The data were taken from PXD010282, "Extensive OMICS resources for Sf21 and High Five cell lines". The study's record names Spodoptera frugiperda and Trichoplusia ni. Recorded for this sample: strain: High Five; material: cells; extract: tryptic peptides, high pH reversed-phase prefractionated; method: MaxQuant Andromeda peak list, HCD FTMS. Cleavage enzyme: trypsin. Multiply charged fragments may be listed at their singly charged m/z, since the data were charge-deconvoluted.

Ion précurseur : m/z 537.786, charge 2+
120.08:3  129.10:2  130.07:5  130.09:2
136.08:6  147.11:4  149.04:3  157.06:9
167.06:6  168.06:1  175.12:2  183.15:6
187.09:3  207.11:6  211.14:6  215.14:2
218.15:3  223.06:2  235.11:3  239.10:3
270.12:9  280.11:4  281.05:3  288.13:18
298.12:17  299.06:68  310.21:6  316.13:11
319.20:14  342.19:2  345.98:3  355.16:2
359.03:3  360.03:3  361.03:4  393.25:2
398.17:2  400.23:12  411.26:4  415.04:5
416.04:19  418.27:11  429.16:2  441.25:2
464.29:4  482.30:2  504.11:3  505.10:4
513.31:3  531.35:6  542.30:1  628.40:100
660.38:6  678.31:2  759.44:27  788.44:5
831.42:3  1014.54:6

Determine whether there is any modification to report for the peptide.
No, none to report.

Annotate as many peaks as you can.
147.11 [y1+]; 218.15 [y2+]; 319.20 [y3+]; 418.27 [y4+]; 531.35 [y5+]; 628.40 [y6+]; 759.44 [y7+]; 316.13 [b2+]; 129.10 [y1-H2O+]; 130.09 [y1-NH3+]; 298.12 [b2-H2O+]; 429.16 [b3-H2O+]; 288.13 [a2+]; 183.15 [int(PI-CO)]; 211.14 [int(PI)]; 310.21 [int(PIV)]; 342.19 [int(MPI)]; 411.26 [int(PIVT)]; 441.25 [int(MPIV)]; 482.30 [int(PIVTA)]

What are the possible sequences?
  EWMPIVTAK (near certain)

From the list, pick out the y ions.
y1, y2, y3, y4, y5, y6 and y7.

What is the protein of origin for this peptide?
Programmed cell death 6-interacting protein (LOC113493341, A0A7E5VFQ6, Trichoplusia ni), residues 254 to 262.

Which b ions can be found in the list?
b2.